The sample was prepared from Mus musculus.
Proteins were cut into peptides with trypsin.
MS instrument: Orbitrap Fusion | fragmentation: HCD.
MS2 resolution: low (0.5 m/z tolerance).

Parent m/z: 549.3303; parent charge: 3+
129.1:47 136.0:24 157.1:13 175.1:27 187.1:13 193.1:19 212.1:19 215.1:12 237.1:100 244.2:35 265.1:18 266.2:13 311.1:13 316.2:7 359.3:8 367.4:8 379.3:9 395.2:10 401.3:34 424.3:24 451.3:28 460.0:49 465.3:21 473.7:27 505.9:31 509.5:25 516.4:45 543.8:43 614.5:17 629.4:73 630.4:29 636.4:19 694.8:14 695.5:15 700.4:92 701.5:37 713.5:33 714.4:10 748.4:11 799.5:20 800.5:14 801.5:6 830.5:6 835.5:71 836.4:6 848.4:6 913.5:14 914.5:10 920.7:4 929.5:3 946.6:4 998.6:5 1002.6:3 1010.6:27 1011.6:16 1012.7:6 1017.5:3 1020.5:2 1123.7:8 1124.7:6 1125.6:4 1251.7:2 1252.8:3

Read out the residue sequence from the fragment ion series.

The precursor ion (m/z 549.3303, charge 3+) has a neutral mass of 1644.969 Da.

Starting from water plus a proton (19.018), the y series reads from the C-terminus:
y1 175.1: +156.1 = R
y3 401.3: +226.2 = a gap that could be E + P, or L/I + L/I
y4 516.4: +115.1 = D
y5 629.4: +113.0 = L/I
y6 700.4: +71.0 = A
y7 799.5: +99.1 = V
y8 913.5: +114.0 = N
y9 1010.6: +97.1 = P
y10 1123.7: +113.1 = L/I
y11 1251.7: +128.0 = K/Q
What is left from the last y ion to MH+: 394.3 = an unassigned stretch

For the b series, read from the N-terminus and start from a proton (1.007):
b? 395.2: +394.2 = an unassigned stretch
b? 636.4: +241.2 = a gap that could be K/Q + L/I
b? 946.6: +310.2 = a gap that could be F + Y, or M(+15.99) + Y
b? 1017.5: +70.9 = A

What the steps support is (394.2 Da)(K/Q)LPNVALD(226.2 Da)R; they leave the rest open. Any L could be I.

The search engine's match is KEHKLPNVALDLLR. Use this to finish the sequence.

- KEH: calculated 394.196, observed 394.2
- LL: calculated 226.168, observed 226.2
Total: 1644.968 Da calculated, 1644.969 Da from the precursor.

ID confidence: 99%
Fragment matches:
mz,ion
175.1,y1
401.3,y3
516.4,y4
629.4,y5
700.4,y6
799.5,y7
913.5,y8
1010.6,y9
505.9,y9(2+)
1123.7,y10
1251.7,y11
694.8,y12(2+)
395.2,b3
636.4,b5
367.4,b6(2+)
424.3,b7(2+)
946.6,b8
473.7,b8(2+)
316.2,b8(3+)
1017.5,b9
509.5,b9(2+)
157.1,y1-18
830.5,b7-17
929.5,b8-17
614.5,b11-18(2+)
630.4,y5 isotope
701.5,y6 isotope
914.5,y8 isotope
1011.6,y9 isotope
1124.7,y10 isotope